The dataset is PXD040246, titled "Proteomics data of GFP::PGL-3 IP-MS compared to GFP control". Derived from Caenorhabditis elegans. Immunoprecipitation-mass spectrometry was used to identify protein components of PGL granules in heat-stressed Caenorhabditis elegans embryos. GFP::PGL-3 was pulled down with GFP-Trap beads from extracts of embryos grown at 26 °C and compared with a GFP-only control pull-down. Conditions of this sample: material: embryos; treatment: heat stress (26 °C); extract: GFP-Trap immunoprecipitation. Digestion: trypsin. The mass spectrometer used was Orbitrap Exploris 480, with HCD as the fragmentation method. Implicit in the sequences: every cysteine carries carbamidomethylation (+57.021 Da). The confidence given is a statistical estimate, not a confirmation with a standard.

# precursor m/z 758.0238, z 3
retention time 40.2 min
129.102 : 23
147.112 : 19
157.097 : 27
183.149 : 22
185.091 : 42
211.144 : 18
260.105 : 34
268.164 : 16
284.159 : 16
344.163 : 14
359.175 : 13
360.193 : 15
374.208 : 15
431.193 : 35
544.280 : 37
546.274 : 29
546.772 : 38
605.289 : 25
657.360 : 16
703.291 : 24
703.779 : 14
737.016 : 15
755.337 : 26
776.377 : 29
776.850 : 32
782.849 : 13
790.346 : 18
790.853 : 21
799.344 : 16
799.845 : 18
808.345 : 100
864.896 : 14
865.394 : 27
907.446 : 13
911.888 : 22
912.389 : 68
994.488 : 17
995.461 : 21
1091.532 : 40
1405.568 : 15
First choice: SPVM(+15.99)LLPIGASDDM(+15.99)AHSQNEK
Match confidence: 90%
Lower-ranked matches: -
Modifications: oxidation on M4 and oxidation on M14 | Molecular formula: C94H154N26O35S2 | Error: -0.7 ppm | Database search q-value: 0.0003 | From protein: Peptidase M20 dimerisation domain-containing protein (CELE_Y71H2AM.11, Q9BL46) | Taxon: Caenorhabditis elegans | Order taken from the database: S1-P2, P7-I8, G9-H16, S17-E20
Fragment ions: y1 +K at 147.112; y5 at 605.289; y13 at 1405.568; y13(2+) at 703.291; y15(2+) +PI at 808.345; y16(2+) +L at 864.896; b2 +SP at 185.091; b3 +V at 284.159; b4 +M(+15.99) at 431.193; b5 +L at 544.280; b6 +L at 657.360; y1-H2O at 129.102; y15-H2O(2+) at 799.344; y15-NH3(2+) at 799.845; a2 at 157.097; internal PIG at 268.164; internal PVM(+15.99) at 344.163; internal VM(+15.99)L at 360.193; internal M(+15.99)LL at 374.208; y16(2+)+i at 865.394